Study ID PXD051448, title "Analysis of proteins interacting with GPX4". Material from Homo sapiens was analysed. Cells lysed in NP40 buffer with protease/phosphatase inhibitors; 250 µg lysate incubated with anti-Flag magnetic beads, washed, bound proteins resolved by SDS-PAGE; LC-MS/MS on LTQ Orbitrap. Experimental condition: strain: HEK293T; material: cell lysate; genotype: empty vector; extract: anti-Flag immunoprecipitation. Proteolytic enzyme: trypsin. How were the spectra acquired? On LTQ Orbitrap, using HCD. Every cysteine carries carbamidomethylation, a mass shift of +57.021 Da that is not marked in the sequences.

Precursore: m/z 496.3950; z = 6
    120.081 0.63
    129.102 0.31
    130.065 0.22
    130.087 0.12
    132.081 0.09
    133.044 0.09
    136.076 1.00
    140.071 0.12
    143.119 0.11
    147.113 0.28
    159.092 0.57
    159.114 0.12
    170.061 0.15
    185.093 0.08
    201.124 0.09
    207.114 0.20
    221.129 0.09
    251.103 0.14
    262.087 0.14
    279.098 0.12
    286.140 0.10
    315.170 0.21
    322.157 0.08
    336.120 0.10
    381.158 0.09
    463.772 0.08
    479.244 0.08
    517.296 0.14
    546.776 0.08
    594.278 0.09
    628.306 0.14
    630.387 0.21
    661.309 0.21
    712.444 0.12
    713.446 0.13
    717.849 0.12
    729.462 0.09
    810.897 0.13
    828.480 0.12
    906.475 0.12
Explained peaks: 147.113: y1, 661.309: y11(2+), 717.849: y12(2+), 810.897: y14(2+), 594.278: y15(3+), 129.102: y1-18, 130.087: y1-17, 120.081: F immonium, 133.044: C(cam) immonium, 159.092: W immonium
Peptide call: ETWQQGNTFTCSVLHEGLHN(-nh3)HHTEK (speculative)